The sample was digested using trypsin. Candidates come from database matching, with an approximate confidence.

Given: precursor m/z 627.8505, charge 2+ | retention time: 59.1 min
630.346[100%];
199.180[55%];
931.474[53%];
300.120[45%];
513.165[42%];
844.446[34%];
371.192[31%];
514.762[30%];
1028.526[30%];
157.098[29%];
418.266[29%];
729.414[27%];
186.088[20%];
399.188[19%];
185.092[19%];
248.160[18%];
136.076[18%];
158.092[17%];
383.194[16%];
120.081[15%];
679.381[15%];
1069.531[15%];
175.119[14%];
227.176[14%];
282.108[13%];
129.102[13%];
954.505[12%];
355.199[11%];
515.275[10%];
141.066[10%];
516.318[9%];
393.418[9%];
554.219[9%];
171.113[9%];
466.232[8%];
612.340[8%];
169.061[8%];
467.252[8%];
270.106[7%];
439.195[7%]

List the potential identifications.
LLPSDVPDGLTK
Conf.: 0.99

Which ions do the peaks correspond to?
y6	630.346
a2	199.180
y9	931.474
PSD internal	300.120
y8	844.446
y10^2	514.762
y10	1028.526
PS-CO internal	157.098
y4	418.266
y7	729.414
PSDV internal	399.188
PS internal	185.092
y2	248.160
PDGL internal	383.194
b2	227.176
PSD-H2O internal	282.108
y1-H2O	129.102
GL internal	171.113
y6-H2O	612.340
PDG internal	270.106

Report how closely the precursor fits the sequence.
Theoretical m/z 627.8506; mass error -0.2 ppm.

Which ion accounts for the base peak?
m/z 630.346 is assigned as y6, that is, the last 6 residues (PDGLTK), charge 1+.

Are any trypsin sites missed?
The peptide contains none.

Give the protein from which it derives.
6-phosphofructokinase (PTSG_05032, F2U9B3, Salpingoeca rosetta), residues 518 to 529.